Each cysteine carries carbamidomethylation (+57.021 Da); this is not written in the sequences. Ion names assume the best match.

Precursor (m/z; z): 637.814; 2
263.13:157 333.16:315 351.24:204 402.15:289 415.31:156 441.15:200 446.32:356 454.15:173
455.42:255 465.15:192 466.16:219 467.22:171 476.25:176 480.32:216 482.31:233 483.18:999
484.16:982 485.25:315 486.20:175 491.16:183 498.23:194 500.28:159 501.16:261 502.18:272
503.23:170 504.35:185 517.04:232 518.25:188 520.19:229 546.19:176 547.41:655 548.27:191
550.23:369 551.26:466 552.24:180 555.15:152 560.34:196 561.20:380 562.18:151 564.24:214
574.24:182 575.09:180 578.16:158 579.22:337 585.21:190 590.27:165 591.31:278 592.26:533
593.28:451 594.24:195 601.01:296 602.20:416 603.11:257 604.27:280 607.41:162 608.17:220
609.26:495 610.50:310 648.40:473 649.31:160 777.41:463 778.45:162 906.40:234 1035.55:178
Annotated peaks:
y3 +ASR	333.16
y4 +L	446.32
y5 +T	547.41
y6 +T	648.40
y7 +E	777.41
y8 +E	906.40
y9 +E	1035.55
b4	498.23
b3-H2O	351.24
b4-H2O	480.32
b5-H2O	609.26
y5 iso1	548.27
y6 iso1	649.31
y7 iso1	778.45
Proposed sequence: (pyro)-QKEEETTLASR (0.99)
Mods: cyclisation to pyroglutamate on the N-terminus | Elemental formula: C52H87N15O22 | Theoretical neutral mass: 1273.6150 Da | Explained intensity: 24% | Bonds covered: 7 of 10 | Protein match: EF-hand domain-containing family member C2 (TCDM_07645, V5DA42) | Location: 651-661 | Taxon: Trypanosoma cruzi | Observed mass: 1273.613 Da

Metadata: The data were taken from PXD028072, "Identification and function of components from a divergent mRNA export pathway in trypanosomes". Species: Trypanosoma cruzi Dm28c. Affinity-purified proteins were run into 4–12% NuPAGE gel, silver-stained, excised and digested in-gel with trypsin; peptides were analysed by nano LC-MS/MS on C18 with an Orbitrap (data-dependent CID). Experimental condition: strain: Dm28c; genotype: wild type. Protease for the digest: trypsin. The measurements were made on LTQ Orbitrap XL ETD. Fragments were measured at unit resolution, so match them within 0.5 m/z.